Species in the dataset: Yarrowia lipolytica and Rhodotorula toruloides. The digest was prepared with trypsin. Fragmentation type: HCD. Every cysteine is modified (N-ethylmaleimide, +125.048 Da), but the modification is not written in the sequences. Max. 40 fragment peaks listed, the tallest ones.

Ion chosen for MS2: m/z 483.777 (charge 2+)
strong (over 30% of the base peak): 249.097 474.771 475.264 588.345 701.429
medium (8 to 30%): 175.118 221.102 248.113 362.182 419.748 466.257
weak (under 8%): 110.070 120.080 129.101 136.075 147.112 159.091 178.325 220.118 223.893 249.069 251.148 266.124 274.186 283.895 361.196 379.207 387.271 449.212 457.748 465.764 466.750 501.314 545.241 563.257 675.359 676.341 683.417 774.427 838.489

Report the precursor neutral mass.
965.539 Da, which is the difference m/z − 1.00728 multiplied by 2.

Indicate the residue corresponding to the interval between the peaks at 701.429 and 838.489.
That is a gap of 137.060, so it matches histidine (H) (residue mass 137.059).

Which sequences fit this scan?
1) QHLSNLVR (prob. 0.99)

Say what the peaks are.
y1 = 175.118; y2 = 274.186; y3 = 387.271; y4 = 501.314; y5 = 588.345; y6 = 701.429; y7 = 838.489; y7(2+) = 419.748; b2 = 266.124; b3 = 379.207; y6-H2O = 683.417; b2-H2O = 248.113; b2-NH3 = 249.097; b3-H2O = 361.196; b3-NH3 = 362.182; b4-NH3 = 449.212; b5-NH3 = 563.257; b6-H2O = 675.359; b6-NH3 = 676.341; b7-H2O = 774.427; parent-H2O(2+) = 474.771; parent-NH3(2+) = 475.264; internal HL = 251.148; H immonium = 110.070

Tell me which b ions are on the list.
b2 and b3.

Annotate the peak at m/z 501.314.
m/z 501.314: y4, the last 4 residues (NLVR), charge 1+.

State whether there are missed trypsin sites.
No.

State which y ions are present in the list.
y1, y2, y3, y4, y5, y6 and y7.